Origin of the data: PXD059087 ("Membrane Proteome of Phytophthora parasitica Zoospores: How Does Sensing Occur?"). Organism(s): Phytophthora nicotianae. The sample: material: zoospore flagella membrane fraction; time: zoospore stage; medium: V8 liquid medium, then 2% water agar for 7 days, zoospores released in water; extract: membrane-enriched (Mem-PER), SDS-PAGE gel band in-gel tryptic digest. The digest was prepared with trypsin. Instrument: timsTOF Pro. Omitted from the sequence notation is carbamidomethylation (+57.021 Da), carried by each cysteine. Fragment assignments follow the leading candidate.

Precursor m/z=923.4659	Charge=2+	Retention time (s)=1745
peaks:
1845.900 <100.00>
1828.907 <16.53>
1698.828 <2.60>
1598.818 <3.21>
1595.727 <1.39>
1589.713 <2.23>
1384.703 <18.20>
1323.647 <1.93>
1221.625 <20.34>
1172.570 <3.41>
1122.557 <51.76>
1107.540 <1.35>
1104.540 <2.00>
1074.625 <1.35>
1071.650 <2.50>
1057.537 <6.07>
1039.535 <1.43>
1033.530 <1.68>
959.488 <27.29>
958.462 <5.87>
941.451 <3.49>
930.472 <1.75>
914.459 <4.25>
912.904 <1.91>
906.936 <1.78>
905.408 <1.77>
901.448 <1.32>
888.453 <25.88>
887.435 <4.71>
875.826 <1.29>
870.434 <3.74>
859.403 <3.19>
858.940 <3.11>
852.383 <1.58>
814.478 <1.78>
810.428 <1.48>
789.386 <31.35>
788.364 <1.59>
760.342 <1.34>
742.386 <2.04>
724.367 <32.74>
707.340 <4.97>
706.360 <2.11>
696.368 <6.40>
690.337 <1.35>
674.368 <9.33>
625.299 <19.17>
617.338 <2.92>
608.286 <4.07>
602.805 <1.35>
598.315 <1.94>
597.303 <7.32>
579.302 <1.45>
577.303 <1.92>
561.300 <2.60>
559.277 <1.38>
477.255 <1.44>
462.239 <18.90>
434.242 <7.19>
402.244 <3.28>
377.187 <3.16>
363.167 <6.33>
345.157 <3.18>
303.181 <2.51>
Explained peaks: y2 +QR = 303.181; y3 +V = 402.244; y5 +NT = 617.338; y6 +G = 674.368; y7 +D = 789.386; y8 +V = 888.453; y9 +A = 959.488; y10 +Y = 1122.557; y11 +V = 1221.625; y12 +Y = 1384.703; y13²⁺ +V = 742.386; y15 +TN = 1698.828; b3 +FTN = 363.167; b4 +V = 462.239; b5 +Y = 625.299; b6 +V = 724.367; b7 +Y = 887.435; b8 +A = 958.462; b9 +V = 1057.537; b10 +D = 1172.570; y8-H2O = 870.434; y10-H2O = 1104.540; y11-NH3²⁺ = 602.805; b3-H2O = 345.157; b6-H2O = 706.360; b6-NH3 = 707.340; b8-NH3 = 941.451; b9-H2O = 1039.535; a4 = 434.242; a5 = 597.303; a6 = 696.368; a8 = 930.472; prec-H2O²⁺ = 914.459
ID: FTNVYVYAVDGNTVQR, 0.99
Mods: none; Monoisotopic mass: 1844.9057 Da; Precursor mass error: +6.2 ppm; Neutral mass: 1844.917 Da; Order not shown by the fragments: T2-N3, N12-T13, Q15-R16